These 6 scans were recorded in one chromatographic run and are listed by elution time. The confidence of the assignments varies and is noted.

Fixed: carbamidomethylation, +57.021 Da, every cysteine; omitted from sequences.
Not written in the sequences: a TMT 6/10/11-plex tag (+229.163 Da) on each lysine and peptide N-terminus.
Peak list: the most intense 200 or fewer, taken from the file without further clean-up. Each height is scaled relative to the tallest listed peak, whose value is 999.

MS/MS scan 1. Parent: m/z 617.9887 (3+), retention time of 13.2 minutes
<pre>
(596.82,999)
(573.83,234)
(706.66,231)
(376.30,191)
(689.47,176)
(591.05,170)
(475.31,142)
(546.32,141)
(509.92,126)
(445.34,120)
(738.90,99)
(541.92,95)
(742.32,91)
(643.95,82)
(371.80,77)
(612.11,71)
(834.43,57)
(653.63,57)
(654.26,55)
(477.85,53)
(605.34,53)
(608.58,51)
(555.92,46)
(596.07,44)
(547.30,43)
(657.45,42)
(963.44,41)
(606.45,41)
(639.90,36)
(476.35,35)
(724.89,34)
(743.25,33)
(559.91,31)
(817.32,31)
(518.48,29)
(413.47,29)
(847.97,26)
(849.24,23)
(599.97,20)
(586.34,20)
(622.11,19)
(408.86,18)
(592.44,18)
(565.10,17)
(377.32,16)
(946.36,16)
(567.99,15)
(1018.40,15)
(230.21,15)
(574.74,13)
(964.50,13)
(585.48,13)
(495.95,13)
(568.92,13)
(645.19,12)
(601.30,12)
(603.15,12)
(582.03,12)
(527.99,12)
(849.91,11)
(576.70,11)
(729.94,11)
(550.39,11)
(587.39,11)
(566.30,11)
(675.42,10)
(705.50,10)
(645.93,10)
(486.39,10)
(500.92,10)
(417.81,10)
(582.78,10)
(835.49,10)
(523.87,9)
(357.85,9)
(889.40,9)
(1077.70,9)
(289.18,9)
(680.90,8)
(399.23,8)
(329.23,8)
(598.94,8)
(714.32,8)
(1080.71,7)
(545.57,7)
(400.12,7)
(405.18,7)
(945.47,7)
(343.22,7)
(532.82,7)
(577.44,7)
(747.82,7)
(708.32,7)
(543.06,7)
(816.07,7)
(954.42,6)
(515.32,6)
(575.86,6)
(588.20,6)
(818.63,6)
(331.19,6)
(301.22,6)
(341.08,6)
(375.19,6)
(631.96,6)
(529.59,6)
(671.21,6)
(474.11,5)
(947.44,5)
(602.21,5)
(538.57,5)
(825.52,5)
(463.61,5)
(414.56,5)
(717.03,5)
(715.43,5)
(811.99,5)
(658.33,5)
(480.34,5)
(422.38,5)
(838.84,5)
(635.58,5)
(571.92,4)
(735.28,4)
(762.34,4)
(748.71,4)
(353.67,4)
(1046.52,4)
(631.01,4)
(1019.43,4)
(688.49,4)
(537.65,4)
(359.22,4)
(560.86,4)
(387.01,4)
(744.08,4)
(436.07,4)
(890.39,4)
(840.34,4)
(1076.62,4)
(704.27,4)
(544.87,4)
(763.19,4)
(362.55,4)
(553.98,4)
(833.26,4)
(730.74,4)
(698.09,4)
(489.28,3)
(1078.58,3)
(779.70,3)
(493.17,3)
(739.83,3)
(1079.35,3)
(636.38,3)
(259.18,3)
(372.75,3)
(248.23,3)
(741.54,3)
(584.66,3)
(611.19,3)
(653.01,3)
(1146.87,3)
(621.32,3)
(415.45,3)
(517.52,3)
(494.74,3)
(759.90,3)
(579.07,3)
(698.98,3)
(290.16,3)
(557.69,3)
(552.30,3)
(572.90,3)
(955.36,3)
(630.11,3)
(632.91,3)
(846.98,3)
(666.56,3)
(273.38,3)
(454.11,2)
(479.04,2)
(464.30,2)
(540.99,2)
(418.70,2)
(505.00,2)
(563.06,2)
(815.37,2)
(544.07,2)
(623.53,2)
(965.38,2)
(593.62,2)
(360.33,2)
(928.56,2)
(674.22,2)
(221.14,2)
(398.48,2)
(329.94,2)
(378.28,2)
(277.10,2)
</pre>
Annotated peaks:
m/z 371.80: b(4)++
m/z 376.30: y(1)
m/z 377.32: y(1) isotope
m/z 445.34: b(5)++
m/z 475.31: y(2)
m/z 509.92: b(6)++
m/z 546.32: y(3)
m/z 547.30: y(3) isotope
m/z 555.92: y(7)++
m/z 573.83: b(7)++
m/z 605.34: b(3)
m/z 612.11: precursor-H2O+++
m/z 654.26: b(8)++
m/z 689.47: b(9)++
m/z 738.90: b(10)++
m/z 742.32: b(4)
m/z 743.25: b(4) isotope
m/z 834.43: y(5)
m/z 835.49: y(5) isotope
m/z 963.44: y(6)
m/z 964.50: y(6) isotope
Proposed sequence: VFEHM(ox)EQCAVK [high]
Chemical formula: C75[13C]8H132N18[15N]2O23S2; Monoisotopic mass: 1850.9425 Da; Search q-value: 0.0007; Protein: Acetyl-CoA carboxylase 1 (ACACA, Q13085)

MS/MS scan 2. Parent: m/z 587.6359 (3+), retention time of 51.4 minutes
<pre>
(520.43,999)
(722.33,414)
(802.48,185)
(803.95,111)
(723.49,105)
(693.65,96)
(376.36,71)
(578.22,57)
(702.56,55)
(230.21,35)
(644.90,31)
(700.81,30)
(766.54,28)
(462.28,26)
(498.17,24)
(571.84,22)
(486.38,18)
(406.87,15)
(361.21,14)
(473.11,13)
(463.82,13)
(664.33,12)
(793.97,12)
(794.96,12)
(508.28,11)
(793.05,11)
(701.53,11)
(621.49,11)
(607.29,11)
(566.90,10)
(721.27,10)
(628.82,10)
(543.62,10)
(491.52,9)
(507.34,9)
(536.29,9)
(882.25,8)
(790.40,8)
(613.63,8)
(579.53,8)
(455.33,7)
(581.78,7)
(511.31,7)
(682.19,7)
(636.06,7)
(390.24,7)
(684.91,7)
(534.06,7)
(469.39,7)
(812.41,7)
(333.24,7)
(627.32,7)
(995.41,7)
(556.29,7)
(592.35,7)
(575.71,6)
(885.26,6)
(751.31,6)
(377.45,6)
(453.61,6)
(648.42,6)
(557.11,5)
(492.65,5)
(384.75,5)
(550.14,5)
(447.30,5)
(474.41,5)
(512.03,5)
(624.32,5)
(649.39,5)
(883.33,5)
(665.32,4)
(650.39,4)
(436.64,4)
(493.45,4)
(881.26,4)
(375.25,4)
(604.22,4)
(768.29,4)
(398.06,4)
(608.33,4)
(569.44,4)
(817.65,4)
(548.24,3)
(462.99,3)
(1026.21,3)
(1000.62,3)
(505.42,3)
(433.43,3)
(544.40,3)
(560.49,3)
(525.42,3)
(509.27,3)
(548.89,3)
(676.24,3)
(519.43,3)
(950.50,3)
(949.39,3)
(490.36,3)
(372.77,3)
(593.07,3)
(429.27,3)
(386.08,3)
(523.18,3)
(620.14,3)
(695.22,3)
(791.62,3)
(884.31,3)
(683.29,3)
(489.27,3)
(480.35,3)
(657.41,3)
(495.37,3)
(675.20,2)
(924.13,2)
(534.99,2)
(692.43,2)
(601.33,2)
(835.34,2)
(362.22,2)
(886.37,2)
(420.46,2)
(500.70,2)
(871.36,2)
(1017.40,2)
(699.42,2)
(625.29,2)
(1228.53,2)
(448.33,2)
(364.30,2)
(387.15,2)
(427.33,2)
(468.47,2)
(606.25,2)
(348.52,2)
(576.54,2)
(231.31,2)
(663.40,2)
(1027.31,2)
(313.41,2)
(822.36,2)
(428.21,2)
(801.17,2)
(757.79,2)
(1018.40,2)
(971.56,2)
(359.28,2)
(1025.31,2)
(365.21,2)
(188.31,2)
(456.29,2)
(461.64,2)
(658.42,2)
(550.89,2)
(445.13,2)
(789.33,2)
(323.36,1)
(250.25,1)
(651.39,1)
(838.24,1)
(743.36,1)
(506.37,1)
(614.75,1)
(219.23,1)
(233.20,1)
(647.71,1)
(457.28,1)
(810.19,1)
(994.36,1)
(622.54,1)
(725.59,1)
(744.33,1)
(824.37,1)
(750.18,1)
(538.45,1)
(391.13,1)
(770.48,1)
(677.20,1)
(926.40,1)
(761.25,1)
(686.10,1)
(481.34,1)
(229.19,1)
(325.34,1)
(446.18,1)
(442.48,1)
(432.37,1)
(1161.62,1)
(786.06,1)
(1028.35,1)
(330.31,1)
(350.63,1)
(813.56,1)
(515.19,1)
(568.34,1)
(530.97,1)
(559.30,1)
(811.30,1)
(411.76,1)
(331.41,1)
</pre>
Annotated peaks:
m/z 376.36: y(1)
m/z 377.45: y(1) isotope
m/z 520.43: y(7)++
m/z 693.65: b(10)++
m/z 700.81: y(10)++
m/z 722.33: b(4)
m/z 723.49: b(4) isotope
Proposed sequence: MFVDLNPDSDK + a sodium ion in place of a proton (+21.982 Da) (site open) [fairly high]

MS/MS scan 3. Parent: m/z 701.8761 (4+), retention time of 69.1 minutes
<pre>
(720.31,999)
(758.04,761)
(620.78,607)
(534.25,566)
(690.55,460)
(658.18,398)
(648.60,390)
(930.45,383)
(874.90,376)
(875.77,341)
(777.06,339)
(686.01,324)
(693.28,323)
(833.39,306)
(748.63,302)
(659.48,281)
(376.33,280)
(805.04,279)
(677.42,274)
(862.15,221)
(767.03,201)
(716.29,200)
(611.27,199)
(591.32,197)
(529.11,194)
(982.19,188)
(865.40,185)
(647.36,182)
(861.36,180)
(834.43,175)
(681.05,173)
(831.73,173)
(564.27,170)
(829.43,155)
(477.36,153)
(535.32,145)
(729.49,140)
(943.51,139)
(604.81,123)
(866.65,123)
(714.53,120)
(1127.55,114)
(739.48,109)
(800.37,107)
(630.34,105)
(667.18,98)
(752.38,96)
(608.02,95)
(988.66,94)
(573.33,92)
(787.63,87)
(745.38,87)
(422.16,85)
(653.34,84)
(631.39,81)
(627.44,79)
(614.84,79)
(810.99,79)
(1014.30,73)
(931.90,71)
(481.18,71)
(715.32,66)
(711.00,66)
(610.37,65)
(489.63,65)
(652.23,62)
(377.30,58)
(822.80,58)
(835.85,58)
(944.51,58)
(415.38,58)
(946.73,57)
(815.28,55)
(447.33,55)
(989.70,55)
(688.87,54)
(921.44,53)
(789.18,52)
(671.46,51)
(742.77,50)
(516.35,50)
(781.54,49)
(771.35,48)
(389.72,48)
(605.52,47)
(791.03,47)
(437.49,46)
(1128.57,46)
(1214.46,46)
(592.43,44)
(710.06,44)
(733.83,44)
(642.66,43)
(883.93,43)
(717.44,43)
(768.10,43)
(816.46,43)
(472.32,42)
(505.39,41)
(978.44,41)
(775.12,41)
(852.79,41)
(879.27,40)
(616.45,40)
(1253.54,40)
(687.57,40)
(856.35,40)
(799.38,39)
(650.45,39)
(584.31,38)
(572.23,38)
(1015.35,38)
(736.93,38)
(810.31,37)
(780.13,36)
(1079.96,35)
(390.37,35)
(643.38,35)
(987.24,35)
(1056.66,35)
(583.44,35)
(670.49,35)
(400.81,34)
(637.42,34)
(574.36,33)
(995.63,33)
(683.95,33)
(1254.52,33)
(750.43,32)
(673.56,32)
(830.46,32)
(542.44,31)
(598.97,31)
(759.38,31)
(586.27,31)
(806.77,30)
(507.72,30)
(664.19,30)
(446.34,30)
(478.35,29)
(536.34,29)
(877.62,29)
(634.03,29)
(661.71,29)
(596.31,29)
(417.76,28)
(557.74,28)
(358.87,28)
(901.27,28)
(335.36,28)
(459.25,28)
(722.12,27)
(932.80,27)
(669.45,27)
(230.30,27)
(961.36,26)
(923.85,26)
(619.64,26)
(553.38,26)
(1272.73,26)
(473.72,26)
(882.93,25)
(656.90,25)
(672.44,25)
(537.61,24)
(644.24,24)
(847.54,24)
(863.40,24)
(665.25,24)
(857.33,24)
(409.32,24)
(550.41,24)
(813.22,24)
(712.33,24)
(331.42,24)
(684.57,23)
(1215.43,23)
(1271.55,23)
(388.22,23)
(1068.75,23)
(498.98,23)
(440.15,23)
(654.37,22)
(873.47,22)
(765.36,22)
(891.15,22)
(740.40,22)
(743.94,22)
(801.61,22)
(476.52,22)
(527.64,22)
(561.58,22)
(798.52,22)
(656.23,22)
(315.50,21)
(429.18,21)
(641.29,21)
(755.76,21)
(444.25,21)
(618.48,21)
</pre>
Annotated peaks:
m/z 376.33: y(1)
m/z 377.30: y(1) isotope
m/z 429.18: b(2)
m/z 477.36: y(2)
m/z 478.35: y(2) isotope
m/z 534.25: y(3)
m/z 535.32: y(3) isotope
m/z 630.34: y(4)-NH3
m/z 647.36: y(4)
m/z 716.29: b(5)
m/z 717.44: b(5) isotope
m/z 767.03: y(12)++
m/z 829.43: b(6)
m/z 830.46: b(6) isotope
m/z 831.73: y(13)++
m/z 833.39: y(6)
m/z 834.43: y(6) isotope
m/z 861.36: b(14)++
m/z 874.90: y(14)++
m/z 930.45: b(15)++
m/z 943.51: b(7)
m/z 944.51: b(7) isotope
m/z 988.66: y(16)++
Proposed sequence: AQTEGINISEEALNHLGEIGTK + a sodium ion in place of a proton (+21.982 Da) (site open) [fairly high]
Protein: RuvB-like 1 (RUVBL1, Q9Y265)

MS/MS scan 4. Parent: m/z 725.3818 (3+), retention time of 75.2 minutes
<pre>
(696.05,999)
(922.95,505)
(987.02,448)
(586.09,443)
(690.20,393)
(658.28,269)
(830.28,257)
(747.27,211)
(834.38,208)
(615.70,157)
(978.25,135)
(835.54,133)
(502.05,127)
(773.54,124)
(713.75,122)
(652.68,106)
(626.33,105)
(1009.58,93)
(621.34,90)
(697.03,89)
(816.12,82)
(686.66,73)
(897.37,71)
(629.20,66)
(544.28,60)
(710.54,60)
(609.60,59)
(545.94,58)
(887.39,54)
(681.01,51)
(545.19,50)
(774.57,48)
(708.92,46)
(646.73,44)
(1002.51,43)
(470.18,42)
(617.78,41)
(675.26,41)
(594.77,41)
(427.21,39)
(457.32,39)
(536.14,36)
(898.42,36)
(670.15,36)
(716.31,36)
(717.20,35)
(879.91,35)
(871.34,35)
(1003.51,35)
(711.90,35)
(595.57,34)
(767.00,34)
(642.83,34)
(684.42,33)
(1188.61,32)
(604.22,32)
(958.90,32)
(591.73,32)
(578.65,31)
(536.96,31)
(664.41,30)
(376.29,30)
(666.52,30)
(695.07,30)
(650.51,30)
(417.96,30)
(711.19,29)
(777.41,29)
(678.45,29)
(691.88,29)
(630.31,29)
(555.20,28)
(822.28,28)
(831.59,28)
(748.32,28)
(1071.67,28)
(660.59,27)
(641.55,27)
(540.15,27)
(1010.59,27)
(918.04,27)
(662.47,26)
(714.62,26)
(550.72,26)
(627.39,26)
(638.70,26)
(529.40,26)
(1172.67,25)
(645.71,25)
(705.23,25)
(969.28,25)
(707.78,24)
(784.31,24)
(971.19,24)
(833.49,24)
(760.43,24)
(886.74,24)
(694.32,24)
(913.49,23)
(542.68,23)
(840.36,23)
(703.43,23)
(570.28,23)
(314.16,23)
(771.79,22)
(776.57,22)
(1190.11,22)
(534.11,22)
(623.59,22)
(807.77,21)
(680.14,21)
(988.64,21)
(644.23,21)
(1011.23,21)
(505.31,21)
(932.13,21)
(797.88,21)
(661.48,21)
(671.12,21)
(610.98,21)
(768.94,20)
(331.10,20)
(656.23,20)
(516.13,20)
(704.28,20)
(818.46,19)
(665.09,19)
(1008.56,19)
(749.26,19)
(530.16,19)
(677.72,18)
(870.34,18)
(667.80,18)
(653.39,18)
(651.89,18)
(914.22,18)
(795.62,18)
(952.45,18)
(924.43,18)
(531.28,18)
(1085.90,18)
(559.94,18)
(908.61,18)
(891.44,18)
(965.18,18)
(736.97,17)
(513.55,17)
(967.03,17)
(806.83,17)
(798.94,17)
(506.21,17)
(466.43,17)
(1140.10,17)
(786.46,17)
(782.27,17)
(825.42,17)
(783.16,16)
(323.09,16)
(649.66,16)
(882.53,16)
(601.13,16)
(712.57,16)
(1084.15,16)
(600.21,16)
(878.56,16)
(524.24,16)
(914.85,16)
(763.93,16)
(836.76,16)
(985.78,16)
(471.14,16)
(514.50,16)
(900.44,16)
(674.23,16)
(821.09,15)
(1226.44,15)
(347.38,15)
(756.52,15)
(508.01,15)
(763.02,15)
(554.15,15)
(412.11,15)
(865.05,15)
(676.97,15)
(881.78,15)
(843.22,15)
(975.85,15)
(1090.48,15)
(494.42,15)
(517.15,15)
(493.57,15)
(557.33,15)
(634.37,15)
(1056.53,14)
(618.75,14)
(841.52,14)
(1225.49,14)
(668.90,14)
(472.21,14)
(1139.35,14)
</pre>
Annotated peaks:
m/z 331.10: y(3)
m/z 586.09: b(10)-H2O++
m/z 629.20: y(6)
m/z 630.31: y(6) isotope
m/z 652.68: b(11)++
m/z 747.27: b(5)
m/z 748.32: b(5) isotope
m/z 773.54: b(13)++
m/z 830.28: b(14)++
m/z 834.38: b(6)
m/z 835.54: b(6) isotope
m/z 871.34: y(8)
m/z 922.95: b(16)++
m/z 1002.51: b(8)
m/z 1003.51: b(8) isotope
m/z 1188.61: b(10)
Proposed sequence: IADAFSPASVDNQLNAQLA [fairly high]
Chemical formula: C92[13C]4H153N24[15N]O32; Monoisotopic mass: 2173.1218 Da; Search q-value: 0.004; Protein: Lipolysis-stimulated lipoprotein receptor (LSR, Q86X29)

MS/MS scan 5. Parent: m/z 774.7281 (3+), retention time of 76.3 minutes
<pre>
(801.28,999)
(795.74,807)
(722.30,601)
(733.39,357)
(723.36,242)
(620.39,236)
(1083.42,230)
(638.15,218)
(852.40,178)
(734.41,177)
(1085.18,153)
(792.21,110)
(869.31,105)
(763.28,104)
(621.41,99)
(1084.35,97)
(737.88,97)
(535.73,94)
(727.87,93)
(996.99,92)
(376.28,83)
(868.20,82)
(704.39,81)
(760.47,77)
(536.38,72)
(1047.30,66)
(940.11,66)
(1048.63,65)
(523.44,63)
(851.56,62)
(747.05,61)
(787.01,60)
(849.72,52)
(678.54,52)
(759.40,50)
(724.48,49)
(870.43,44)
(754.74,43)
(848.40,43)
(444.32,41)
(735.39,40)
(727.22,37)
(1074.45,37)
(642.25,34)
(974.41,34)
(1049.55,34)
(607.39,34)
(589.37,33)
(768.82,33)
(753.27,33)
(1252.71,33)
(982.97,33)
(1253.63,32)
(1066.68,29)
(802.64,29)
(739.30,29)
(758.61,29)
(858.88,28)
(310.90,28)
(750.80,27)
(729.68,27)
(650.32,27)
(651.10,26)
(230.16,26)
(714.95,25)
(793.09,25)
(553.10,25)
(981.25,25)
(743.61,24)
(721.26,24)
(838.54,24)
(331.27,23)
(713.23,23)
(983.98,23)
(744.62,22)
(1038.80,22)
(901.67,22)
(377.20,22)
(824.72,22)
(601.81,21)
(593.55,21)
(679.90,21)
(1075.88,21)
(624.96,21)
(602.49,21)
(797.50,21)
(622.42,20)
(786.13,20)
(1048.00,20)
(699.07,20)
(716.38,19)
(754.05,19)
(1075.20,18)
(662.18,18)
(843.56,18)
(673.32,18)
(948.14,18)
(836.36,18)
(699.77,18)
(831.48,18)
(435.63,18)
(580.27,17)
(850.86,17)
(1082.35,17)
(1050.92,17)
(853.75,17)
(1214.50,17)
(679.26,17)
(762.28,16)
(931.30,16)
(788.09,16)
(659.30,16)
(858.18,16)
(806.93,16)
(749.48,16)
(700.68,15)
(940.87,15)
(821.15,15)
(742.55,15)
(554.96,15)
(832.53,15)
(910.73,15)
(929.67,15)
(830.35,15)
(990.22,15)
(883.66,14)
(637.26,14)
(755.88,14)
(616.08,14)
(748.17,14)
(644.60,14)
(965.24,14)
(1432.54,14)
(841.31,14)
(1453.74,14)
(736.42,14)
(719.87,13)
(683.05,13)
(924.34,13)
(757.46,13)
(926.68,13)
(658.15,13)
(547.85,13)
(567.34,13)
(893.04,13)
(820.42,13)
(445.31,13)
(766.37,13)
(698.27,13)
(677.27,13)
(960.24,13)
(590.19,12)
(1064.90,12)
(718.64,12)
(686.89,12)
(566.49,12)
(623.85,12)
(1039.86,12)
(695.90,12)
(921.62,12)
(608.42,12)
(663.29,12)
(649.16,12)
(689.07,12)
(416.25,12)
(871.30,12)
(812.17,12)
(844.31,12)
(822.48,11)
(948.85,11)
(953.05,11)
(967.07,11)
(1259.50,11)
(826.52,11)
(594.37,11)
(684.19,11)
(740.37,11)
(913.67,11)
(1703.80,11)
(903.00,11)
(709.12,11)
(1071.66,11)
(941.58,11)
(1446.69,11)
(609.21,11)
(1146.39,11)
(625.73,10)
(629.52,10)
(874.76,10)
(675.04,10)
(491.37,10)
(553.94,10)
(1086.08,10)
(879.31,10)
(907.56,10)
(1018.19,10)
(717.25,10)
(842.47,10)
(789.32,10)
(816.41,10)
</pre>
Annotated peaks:
m/z 331.27: b(1)
m/z 376.28: y(1)
m/z 377.20: y(1) isotope
m/z 444.32: b(2)
m/z 445.31: b(2) isotope
m/z 523.44: y(2)
m/z 535.73: y(7)++
m/z 589.37: b(3)-H2O
m/z 590.19: b(3)-H2O isotope
m/z 607.39: b(3)
m/z 608.42: b(3) isotope
m/z 620.39: y(3)
m/z 621.41: y(3) isotope
m/z 650.32: y(9)++
m/z 704.39: b(4)-H2O
m/z 722.30: b(4)
m/z 723.36: b(4) isotope
m/z 733.39: y(4)
m/z 734.41: y(4) isotope
m/z 792.21: y(12)-H2O++ or y(12)-NH3++
m/z 795.74: b(12)++
m/z 801.28: y(12)++
m/z 869.31: b(5)
m/z 940.11: y(14)++
m/z 1252.71: b(9)
m/z 1253.63: b(9) isotope
Proposed sequence: TLYDFPGNDAEDLPFK with a sodium ion in place of a proton (+21.982 Da) (unlocalised) [fairly high]
Protein: Crk-like protein (CRKL, P46109)

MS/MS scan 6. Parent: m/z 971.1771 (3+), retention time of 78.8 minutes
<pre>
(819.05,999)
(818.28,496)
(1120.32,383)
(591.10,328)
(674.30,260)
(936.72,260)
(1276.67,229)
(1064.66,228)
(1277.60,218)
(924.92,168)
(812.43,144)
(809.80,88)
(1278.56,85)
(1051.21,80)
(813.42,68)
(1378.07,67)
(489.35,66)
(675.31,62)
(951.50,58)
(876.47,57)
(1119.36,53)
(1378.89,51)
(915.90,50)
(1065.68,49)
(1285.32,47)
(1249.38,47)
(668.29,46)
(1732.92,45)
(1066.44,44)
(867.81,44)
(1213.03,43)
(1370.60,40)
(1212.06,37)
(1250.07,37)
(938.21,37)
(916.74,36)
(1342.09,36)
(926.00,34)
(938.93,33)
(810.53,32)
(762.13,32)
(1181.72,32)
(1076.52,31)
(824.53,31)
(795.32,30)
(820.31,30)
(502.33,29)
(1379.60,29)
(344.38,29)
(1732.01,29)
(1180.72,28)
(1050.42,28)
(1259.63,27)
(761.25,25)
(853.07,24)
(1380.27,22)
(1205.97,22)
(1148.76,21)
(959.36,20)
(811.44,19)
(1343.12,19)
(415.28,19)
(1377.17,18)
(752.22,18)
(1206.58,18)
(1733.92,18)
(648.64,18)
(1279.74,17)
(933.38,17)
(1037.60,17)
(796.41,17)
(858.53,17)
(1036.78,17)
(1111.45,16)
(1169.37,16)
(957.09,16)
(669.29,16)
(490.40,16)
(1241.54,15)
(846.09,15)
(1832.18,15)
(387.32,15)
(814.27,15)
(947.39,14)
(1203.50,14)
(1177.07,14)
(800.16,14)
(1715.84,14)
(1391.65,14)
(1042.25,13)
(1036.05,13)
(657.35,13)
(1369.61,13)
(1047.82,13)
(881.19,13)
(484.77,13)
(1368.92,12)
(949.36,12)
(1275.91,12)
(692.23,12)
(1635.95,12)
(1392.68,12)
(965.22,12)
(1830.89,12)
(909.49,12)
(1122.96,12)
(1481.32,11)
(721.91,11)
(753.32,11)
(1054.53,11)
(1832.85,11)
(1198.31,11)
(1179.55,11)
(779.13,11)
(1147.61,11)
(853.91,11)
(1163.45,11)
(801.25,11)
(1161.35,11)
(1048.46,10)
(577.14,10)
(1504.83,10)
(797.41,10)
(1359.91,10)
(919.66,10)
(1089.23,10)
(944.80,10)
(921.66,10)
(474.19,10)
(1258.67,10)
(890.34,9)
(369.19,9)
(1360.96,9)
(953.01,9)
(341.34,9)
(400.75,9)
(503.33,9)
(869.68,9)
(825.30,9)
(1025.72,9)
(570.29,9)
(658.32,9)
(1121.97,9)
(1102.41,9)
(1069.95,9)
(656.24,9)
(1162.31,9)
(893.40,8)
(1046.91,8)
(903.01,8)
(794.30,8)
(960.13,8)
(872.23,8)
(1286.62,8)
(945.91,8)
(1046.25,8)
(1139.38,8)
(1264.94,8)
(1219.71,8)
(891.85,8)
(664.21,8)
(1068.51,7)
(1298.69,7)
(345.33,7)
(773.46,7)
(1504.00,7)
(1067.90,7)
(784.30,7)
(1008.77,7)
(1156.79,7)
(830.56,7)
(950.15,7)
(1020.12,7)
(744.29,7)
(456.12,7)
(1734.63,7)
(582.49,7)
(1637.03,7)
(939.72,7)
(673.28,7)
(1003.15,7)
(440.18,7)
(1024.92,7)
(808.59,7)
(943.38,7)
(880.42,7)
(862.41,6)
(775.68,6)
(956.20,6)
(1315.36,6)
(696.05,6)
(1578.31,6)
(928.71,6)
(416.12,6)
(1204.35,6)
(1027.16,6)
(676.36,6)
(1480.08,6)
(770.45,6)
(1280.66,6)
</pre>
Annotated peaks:
m/z 344.38: b(1)
m/z 489.35: y(5)
m/z 490.40: y(5) isotope
m/z 502.33: b(3)
m/z 503.33: b(3) isotope
m/z 591.10: y(11)++
m/z 674.30: b(5)
m/z 675.31: b(5) isotope
m/z 761.25: b(6)
m/z 809.80: y(15)-H2O++ or y(15)-NH3++
m/z 812.43: y(8)
m/z 813.42: y(8) isotope
m/z 818.28: b(7) or y(15)++
m/z 924.92: y(17)++
m/z 951.50: y(9)-NH3
m/z 1064.66: b(9)
m/z 1065.68: b(9) isotope
m/z 1180.72: y(11)
m/z 1205.97: y(23)++
m/z 1212.06: b(21)++
m/z 1249.38: y(24)++
m/z 1259.63: b(11)-NH3
m/z 1276.67: b(11)
m/z 1277.60: b(11) isotope
m/z 1732.01: b(15)
m/z 1732.92: y(16)-H2O
m/z 1733.92: y(16)-H2O isotope
Proposed sequence: NASGDSGFVPN(deam)NILDIVRPPESGLGR [medium] or NASGDSGFVPNN(deam)ILDIVRPPESGLGR [very low]
Same sequence; the site is what is uncertain.
Protein: Epidermal growth factor receptor kinase substrate 8 (EPS8, Q12929)

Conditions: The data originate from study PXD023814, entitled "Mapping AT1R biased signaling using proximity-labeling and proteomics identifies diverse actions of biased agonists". Species of origin: Homo sapiens. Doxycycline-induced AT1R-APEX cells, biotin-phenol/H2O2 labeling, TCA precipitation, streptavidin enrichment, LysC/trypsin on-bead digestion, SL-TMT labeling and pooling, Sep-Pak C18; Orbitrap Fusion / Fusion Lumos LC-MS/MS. The sample: material: cells (streptavidin-enriched proximity-labeled proteins); genotype: doxycycline-inducible AT1R-APEX overexpression; extract: biotin-streptavidin enrichment; method: TMT multiplexed labeling, Orbitrap. Proteolysis was carried out with trypsin. Peptide fragmentation: CID. Fragment m/z values are accurate only to about 0.5.